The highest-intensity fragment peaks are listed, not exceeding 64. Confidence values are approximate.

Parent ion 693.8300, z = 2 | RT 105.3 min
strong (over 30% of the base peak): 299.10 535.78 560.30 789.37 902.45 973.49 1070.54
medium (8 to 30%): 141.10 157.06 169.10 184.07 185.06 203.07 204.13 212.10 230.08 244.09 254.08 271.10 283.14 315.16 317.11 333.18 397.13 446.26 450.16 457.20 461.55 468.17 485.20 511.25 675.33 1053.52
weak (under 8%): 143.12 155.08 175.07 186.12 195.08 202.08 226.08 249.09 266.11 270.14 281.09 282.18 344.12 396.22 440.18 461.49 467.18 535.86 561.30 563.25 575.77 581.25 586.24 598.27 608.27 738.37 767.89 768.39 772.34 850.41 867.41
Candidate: NSN(deam)PALNDNLEKG
Est. probability: 60%
Not ruled out: N(deam)SNPALNDNLEKG [35%]
Positional isomers that this scan does not fully resolve.
Source protein: Chloride intracellular channel protein 1 (CLIC1, O00299) | Residues: 120-132 | Organism: Homo sapiens
Interpreted peaks, taking the likeliest candidate: 204.13 [y(2)], 333.18 [y(3)], 446.26 [y(4)], 560.30 [y(5)], 675.33 [y(6)], 789.37 [y(7)], 902.45 [y(8)], 973.49 [y(9)], 1070.54 [y(10)], 535.78 [y(10)(2+)], 202.08 [b(2)], 317.11 [b(3)], 485.20 [b(5)], 598.27 [b(6)], 186.12 [y(2)-18], 315.16 [y(3)-18], 772.34 [y(7)-17], 1053.52 [y(10)-17], 184.07 [b(2)-18], 185.06 [b(2)-17], 299.10 [b(3)-18], 397.13 [b(4)-17], 467.18 [b(5)-18], 468.17 [b(5)-17], 581.25 [b(6)-17], 457.20 [a(5)], 141.10 [internal PA-28], 169.10 [internal PA], 175.07 [internal SN(deam)-28], 203.07 [internal SN(deam)], 230.08 [internal ND], 282.18 [internal PAL], 344.12 [internal NDN], 396.22 [internal PALN], 511.25 [internal PALND]

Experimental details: This sample is of Homo sapiens origin. Experimental condition: strain: U2OS; material: whole cell lysate; method: SILAC (light vs heavy arginine), Q Exactive Top10 DDA. The method of fragmentation was HCD.